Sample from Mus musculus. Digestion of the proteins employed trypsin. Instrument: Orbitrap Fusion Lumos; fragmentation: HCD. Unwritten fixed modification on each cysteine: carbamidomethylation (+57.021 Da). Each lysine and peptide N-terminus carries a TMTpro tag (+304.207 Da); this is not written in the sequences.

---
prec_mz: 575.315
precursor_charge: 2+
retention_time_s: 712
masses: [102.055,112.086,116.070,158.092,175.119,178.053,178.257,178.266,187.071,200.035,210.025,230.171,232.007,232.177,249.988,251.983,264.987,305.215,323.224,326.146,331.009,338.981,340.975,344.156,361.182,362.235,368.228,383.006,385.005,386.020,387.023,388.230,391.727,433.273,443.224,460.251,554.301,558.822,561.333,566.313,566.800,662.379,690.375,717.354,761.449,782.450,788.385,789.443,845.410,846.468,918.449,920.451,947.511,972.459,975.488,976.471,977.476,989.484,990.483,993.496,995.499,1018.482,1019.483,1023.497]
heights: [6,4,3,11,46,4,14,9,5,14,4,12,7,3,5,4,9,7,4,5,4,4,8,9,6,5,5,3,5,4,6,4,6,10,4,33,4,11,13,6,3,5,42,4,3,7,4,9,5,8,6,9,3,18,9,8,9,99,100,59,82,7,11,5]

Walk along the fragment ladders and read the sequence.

The 2+ precursor at m/z 575.315 corresponds to a neutral mass of 1148.615 Da.

y series | from C-terminus | start H2O + H+ (19.018):
y1 175.119: +156.101 = R
y? 361.182: +186.063 = possibly W, or A + D, or E + G (order not shown)
y? 460.251: +99.069 = V
y? 717.354: +257.103 = possibly A + W, or C(+57.02) + P, or E + Q (order not shown)
y? 788.385: +71.031 = A
Step from the final y ion to the whole peptide (MH+): 361.24 = G with the terminal +304.21

b series, N-terminal residue first, counted from a proton (1.007):
b1 362.235: +361.228 = G with the terminal +304.21
b2 433.273: +71.038 = A
b3 561.333: +128.060 = Q
b4 690.375: +129.042 = E
b5 789.443: +99.068 = V
b6 846.468: +57.025 = G
What remains between the final b ion and the whole peptide (MH+, less water)? 285.14 = possibly E + R, or V + W (order not shown)

Given the precursor mass, the b ion at 846.468 and the y ion at 175.119 break bonds that are 129.04 apart: E

Calculated mass 1148.611 Da; matched peptide GAQEVGER.

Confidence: confident
Annotated peaks:
mz,ion
102.06,E immonium
112.09,R-NH3 immonium
158.09,y1-NH3
175.12,y1
305.22,cleaved tag
344.16,y3-NH3
361.18,y3
362.24,b1
433.27,b2
443.22,y4-NH3
460.25,y4
561.33,b3
566.31,p-H2O(2+)
566.80,p-NH3(2+)
662.38,a4
690.38,b4
717.35,y6
761.45,a5
788.39,y7
789.44,b5
846.47,b6